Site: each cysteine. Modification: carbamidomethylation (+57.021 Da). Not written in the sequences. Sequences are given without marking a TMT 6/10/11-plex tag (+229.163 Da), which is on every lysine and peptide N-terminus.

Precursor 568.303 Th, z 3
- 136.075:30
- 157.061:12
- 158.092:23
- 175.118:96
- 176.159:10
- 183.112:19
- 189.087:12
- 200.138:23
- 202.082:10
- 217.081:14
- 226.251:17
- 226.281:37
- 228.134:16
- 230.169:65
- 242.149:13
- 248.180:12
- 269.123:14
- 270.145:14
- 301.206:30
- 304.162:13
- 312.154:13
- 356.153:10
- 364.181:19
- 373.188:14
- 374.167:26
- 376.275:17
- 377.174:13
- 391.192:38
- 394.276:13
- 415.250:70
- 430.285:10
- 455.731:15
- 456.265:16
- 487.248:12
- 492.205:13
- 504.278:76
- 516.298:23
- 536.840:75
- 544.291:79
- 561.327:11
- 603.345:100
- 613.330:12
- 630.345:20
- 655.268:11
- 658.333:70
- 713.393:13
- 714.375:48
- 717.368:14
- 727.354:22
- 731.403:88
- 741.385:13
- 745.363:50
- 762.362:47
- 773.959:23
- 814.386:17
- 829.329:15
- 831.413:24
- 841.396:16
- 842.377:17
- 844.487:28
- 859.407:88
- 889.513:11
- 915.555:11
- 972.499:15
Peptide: ANENSNIQVLSER
Match confidence: almost certain, 99%
Mods: only the fixed ones | Formula: C67[13C]4H120N21[15N]O26 | Share of listed intensity explained: 68% | Protein: Pre-mRNA 3'-end-processing factor FIP1 (FIP1L1, Q6UN15) | Protein positions: 332-344 | Observed mass: 1701.887 Da
Annotated peaks:
- y1 +R, 175.118
- y2 +E, 304.162
- y3 +S, 391.192
- y4 +L, 504.278
- y5 +V, 603.345
- y6 +Q, 731.403
- y7 +I, 844.487
- b1 +A, 301.206
- b2 +N, 415.250
- b3 +E, 544.291
- b4 +N, 658.333
- b5 +S, 745.363
- b6 +N, 859.407
- b7 +I, 972.499
- y1-NH3, 158.092
- y3-NH3, 374.167
- y4-NH3, 487.248
- y6-H2O, 713.393
- y6-NH3, 714.375
- b5-H2O, 727.354
- b6-H2O, 841.396
- b6-NH3, 842.377
- a3, 516.298
- a5, 717.368
- a6, 831.413
- int. SE-CO, 189.087
- int. NI-CO, 200.138
- int. NS, 202.082
- int. SE, 217.081
- int. NI, 228.134
- int. IQ, 242.149
- intact tag, 230.169

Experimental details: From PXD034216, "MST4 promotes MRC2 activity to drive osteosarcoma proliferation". The sample is from Homo sapiens. Sample details: strain: SaOS-2; material: osteosarcoma cells; tmt mix: MST4 overexpression and empty vector control, three replicates each. Peptides were produced with trypsin as the protease. Instrument: Orbitrap Fusion, HCD.